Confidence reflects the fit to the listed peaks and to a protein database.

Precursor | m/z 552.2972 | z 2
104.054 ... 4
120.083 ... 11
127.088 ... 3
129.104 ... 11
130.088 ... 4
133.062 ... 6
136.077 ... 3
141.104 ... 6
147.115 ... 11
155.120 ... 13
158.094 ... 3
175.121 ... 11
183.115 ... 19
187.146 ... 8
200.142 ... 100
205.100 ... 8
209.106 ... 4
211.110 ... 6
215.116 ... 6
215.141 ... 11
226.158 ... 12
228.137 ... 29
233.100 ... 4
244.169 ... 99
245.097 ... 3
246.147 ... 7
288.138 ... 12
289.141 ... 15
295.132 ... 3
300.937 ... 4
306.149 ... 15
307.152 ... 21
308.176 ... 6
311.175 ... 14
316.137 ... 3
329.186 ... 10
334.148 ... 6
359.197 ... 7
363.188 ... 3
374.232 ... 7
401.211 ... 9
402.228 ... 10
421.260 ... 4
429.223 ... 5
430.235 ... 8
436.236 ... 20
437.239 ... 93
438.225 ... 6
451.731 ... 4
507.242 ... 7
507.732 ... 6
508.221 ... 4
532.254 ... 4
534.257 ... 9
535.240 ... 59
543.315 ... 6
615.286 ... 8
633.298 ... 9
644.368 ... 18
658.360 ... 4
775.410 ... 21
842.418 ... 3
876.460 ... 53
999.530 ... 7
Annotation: 200.142 is a2 | 244.169 is y2 | 876.460 is y8 | 228.137 is b2 | 775.410 is y7 | 644.368 is y6 | 311.175 is b3-H2O | 226.158 is y2-H2O | 129.104 is y1-H2O | 215.141 is internal-LT | 147.115 is y1 | 329.186 is b3 | 401.211 is internal-TIAD | 430.235 is y4 | 187.146 is internal-LT-CO | 359.197 is y3 | 543.315 is y5 | 334.148 is internal-TMT | 211.110 is b2-NH3 | 130.088 is y1-NH3 | 233.100 is internal-TM | 104.054 is Imm-M | 842.418 is b8-H2O | 316.137 is internal-TMT-H2O
Suggested sequence: NLTMTIADPK 99%
Mods: none | Molecular formula: C47H82N12O16S | Calculated mass: 1102.5692 Da | Mass error: +9.6 ppm | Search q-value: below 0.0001 | Order not fixed by the main ion series: N1-L2

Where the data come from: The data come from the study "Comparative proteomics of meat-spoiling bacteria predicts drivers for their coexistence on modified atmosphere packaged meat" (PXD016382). Sample details: material: bacterial cells; medium: meat simulation medium; time: exponential growth phase. The enzyme used for digestion was trypsin. Acquisition details: instrument Q Exactive HF-X, fragmentation HCD.